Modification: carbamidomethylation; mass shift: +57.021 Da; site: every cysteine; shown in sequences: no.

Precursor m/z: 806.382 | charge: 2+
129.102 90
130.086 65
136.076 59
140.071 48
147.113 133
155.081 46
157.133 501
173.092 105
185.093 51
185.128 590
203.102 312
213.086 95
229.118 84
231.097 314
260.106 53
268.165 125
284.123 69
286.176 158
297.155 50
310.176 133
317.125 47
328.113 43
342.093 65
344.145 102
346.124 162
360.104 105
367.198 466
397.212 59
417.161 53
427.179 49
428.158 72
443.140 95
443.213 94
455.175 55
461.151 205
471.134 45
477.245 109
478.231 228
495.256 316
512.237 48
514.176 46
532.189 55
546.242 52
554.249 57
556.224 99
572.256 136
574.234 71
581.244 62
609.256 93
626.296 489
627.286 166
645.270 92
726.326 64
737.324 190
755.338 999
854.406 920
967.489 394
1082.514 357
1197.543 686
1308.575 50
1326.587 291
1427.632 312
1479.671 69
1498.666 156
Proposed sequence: IATEDDLVEMQGYK (prob. 99%)
Elemental formula: C69H110N16O26S
Intensity explained: 87%
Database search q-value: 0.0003
Observed mass: 1610.749 Da
Peak annotations: 147.113 [y1]; 310.176 [y2]; 367.198 [y3]; 495.256 [y4]; 626.296 [y5]; 755.338 [y6]; 854.406 [y7]; 967.489 [y8]; 1082.514 [y9]; 1197.543 [y10]; 1326.587 [y11]; 1427.632 [y12]; 1498.666 [y13]; 185.128 [b2]; 286.176 [b3]; 645.270 [b6]; 129.102 [y1-H2O]; 130.086 [y1-NH3]; 477.245 [y4-H2O]; 478.231 [y4-NH3]; 737.324 [y6-H2O]; 1308.575 [y11-H2O]; 268.165 [b3-H2O]; 397.212 [b4-H2O]; 512.237 [b5-H2O]; 157.133 [a2]; 155.081 [AT-H2O internal]; 173.092 [AT internal]; 203.102 [TE-CO internal]; 213.086 [TE-H2O internal]; 229.118 [DL internal]; 231.097 [TE internal]; 260.106 [MQ internal]; 317.125 [MQG internal]; 328.113 [TED-H2O internal]; 342.093 [EDD-H2O internal]; 344.145 [DDL internal]; 346.124 [TED internal]; 360.104 [EDD internal]; 417.161 [ATED internal]; 443.213 [DDLV internal]; 461.151 [TEDD internal]; 136.076 [immonium Y]

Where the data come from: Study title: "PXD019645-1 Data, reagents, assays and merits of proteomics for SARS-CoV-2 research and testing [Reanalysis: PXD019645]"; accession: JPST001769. Proteins were proteolysed with trypsin. The mass spectrometer used for acquisition was Orbitrap Fusion Lumos.